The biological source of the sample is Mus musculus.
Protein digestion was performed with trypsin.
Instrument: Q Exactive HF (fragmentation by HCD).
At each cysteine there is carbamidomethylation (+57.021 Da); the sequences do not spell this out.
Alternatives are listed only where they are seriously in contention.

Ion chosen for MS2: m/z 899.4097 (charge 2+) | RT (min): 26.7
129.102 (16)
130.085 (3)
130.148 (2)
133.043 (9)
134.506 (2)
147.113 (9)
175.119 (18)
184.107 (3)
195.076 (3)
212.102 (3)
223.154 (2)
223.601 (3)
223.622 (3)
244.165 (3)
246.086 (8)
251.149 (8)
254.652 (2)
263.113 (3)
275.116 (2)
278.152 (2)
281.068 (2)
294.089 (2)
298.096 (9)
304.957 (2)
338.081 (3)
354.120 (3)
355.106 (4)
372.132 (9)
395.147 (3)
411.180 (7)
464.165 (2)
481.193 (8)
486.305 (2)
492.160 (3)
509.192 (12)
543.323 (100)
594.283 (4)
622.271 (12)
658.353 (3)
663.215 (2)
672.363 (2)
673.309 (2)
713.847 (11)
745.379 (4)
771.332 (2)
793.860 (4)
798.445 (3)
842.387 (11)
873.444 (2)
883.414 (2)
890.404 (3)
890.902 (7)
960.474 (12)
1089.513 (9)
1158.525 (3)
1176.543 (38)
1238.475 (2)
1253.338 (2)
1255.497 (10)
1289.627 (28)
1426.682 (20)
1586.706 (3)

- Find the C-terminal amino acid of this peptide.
  That is arginine (R).

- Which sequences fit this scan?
  #1 NPCHLSESQSN[Deamidated]GPTLR (firm)

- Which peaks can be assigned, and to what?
  133.04 [immonium C(cam)]; 175.12 [y1]; 184.11 [a2]; 195.08 [b2-NH3]; 212.10 [b2]; 223.15 [internal-HL-CO]; 251.15 [internal-HL]; 298.10 [internal-CH]; 354.12 [b3-H2O]; 355.11 [b3-NH3]; 372.13 [b3]; 395.15 [internal-PCH]; 411.18 [internal-CHL]; 481.19 [a4]; 486.31 [y4]; 492.16 [b4-NH3]; 509.19 [b4]; 543.32 [y5]; 594.28 [a5]; 622.27 [b5]; 658.35 [y6]; 713.85 [y13++]; 745.38 [y7]; 793.86 [y14++]; 842.39 [y15++]; 873.44 [y8]; 890.40 [prec-H2O++]; 890.90 [prec-NH3++]; 960.47 [y9]; 1089.51 [y10]; 1158.53 [y11-H2O]; 1176.54 [y11]; 1238.48 [b11-NH3]; 1255.50 [b11]; 1289.63 [y12]; 1426.68 [y13]; 1586.71 [y14]

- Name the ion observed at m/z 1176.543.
  The annotation at m/z 1176.543 is y11, which stands for the last 11 residues (SESQSNGPTLR), charge 1+.

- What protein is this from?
  Zinc finger protein 646 (Zfp646, Q6NV66), residues 1464 to 1479.